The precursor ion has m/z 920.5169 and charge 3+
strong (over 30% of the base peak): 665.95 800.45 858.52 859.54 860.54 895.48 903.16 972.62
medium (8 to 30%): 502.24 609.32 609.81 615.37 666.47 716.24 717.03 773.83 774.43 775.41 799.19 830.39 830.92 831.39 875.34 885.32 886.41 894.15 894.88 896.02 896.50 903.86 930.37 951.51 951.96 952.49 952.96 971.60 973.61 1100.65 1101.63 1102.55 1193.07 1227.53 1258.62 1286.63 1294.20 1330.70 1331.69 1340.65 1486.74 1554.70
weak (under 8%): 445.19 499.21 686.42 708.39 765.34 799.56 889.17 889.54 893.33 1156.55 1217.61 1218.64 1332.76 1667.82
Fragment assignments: y8 = 858.52, y9 = 971.60, y10 = 1100.65, b4 = 774.43, b5 = 831.39, b9 = 1217.61, b9²⁺ = 609.32, b10 = 1330.70, b10²⁺ = 665.95, b12²⁺ = 773.83, b13²⁺ = 830.92, b14²⁺ = 895.48, b15²⁺ = 951.96, b7-NH3 = 972.62, b4 isotope = 775.41, b7-NH3 isotope = 973.61, b9 isotope = 1218.64
Ranked matches:
  [TMTpro]-LQEVGASDLLTDIELPTSTLLAR [90%]
Chemical formula: C115[13C]7H208N28[15N]2O41
Share of listed intensity explained: 34%
Cleavages seen: 8 of 22
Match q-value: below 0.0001
From protein: DNA polymerase I (polA, A0A291Q672)
Position in protein: 501-523
Species: Streptomyces formicae
Neutral mass: 2758.529 Da
Order not fixed by the main ion series: L1-V4, A6-L9, T11-D12, P16-R23

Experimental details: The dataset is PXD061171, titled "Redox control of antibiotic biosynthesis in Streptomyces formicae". Taxon: Streptomyces formicae. Sample conditions: material: whole-cell biomass; medium: SFM agar; time: 5 days growth. Digestion enzyme: trypsin. Setup: Orbitrap Eclipse, CID. Fragments were measured at unit resolution, so match them within 0.5 m/z.